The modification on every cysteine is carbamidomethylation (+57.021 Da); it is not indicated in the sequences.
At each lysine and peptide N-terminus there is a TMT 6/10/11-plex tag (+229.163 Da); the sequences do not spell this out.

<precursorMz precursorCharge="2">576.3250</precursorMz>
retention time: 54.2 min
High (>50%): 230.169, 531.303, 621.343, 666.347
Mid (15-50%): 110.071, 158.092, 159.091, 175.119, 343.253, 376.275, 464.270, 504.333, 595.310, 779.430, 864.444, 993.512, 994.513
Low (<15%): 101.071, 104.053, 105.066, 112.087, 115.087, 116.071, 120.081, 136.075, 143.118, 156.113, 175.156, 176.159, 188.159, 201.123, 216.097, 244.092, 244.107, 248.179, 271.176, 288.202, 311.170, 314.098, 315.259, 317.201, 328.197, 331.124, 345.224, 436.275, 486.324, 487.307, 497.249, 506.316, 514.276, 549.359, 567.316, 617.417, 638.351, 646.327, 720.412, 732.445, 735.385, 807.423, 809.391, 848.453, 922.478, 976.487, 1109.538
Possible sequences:
1) LYDWGLR (confident, 99%)
Molecular formula: C52[13C]4H83N12[15N]O13; Theoretical neutral mass: 1150.6338 Da; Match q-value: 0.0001; From protein: MICOS complex subunit MIC26 (APOO, Q9BUR5); Protein's organism: Homo sapiens; Observed mass: 1150.635 Da; Order taken from the database: none
Explained peaks: R-NH3 immonium at 112.087, Y immonium at 136.075, y1-NH3+ at 158.092, W immonium at 159.091, y1+ at 175.119, cleaved tag at 230.169, int(WG) at 244.107, y2-NH3+ at 271.176, y2+ at 288.202, a1+ at 315.259, y3-NH3+ at 328.197, b1+ at 343.253, y3+ at 345.224, b2+ at 506.316, y4-NH3+ at 514.276, y4+ at 531.303, precursor-H2O++ at 567.316, b3+ at 621.343, y5+ at 646.327, b4+ at 807.423, y6+ at 809.391, b5+ at 864.444
Further peaks fit a co-eluting peptide: SFMALSQDIQK (3+, m/z 575.99): y1+ at 376.275, b2+ at 464.270, y2+ at 504.333, b3+ at 595.310, y3+ at 617.417, b4+ at 666.347, y4+ at 732.445, b5+ at 779.430

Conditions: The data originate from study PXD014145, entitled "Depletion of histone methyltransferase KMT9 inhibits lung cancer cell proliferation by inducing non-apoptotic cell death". The sample was obtained from Homo sapiens. Enzyme: trypsin. Instrument = Q Exactive; fragmentation = HCD.